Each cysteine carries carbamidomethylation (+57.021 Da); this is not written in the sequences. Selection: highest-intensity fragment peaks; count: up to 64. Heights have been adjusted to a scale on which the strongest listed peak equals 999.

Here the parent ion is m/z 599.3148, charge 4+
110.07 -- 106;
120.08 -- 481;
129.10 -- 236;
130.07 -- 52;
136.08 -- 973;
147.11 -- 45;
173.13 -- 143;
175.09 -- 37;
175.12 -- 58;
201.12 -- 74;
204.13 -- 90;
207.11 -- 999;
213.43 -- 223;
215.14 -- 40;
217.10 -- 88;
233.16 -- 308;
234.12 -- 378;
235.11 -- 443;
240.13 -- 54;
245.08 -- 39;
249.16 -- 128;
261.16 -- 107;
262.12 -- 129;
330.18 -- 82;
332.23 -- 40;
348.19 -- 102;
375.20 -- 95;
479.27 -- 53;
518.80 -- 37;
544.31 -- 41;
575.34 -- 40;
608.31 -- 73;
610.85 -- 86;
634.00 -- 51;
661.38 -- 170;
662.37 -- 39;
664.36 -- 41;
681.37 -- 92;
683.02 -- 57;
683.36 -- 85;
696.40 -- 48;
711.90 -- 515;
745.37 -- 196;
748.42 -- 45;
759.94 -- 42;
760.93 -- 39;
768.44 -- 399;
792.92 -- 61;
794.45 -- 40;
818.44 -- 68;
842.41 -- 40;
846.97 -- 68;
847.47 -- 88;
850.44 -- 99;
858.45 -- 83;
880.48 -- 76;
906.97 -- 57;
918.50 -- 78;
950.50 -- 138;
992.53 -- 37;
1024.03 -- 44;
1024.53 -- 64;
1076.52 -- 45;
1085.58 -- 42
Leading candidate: AYIFSIDEKELNILHEM[Oxidation]KGK - confident, 99%
Elemental formula: C108H172N26O33S | Calculated monoisotopic mass: 2393.2301 Da | Error: +0.0 ppm | Explained intensity: 67% | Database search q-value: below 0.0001 | Source protein: Integrin alpha-4 (ITGA4, P13612) | Observed mass: 2393.230 Da
Identified fragments: 110.07: imm. H | 120.08: imm. F | 129.10: y(1)-H2O | 136.08: imm. Y | 147.11: y(1) | 173.13: SI-CO internal | 201.12: SI internal | 204.13: y(2) | 207.11: a(2) | 217.10: b(2)-H2O | 233.16: IF-CO internal | 235.11: b(2) | 240.13: y(4)^2 | 245.08: DE internal | 261.16: IF internal | 330.18: b(3)-H2O | 332.23: y(3) | 348.19: b(3) | 479.27: y(4) | 544.31: y(5)-CH4SO | 608.31: y(5) | 634.00: y(16)^3 | 664.36: y(11)^2 | 681.37: y(6)-CH4SO | 683.02: y(17)^3 | 683.36: y(17)^3 iso1 | 745.37: y(6) | 760.93: y(13)-CH4SO^2 | 792.92: y(13)^2 | 794.45: y(7)-CH4SO | 818.44: y(14)-CH4SO^2 | 850.44: y(14)^2 | 858.45: y(7) | 906.97: y(15)^2 | 918.50: y(16)-CH4SO^2 | 950.50: y(16)^2 | 1024.03: y(17)^2 | 1024.53: y(17)^2 iso1 | 1085.58: y(9)

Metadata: The sample: material: SDS-PAGE gel band of immunoprecipitate; treatment: immunoprecipitation with monoclonal antibody; extract: antibody pull-down, in-gel digest. Protease for the digest: trypsin. Frag. method: HCD.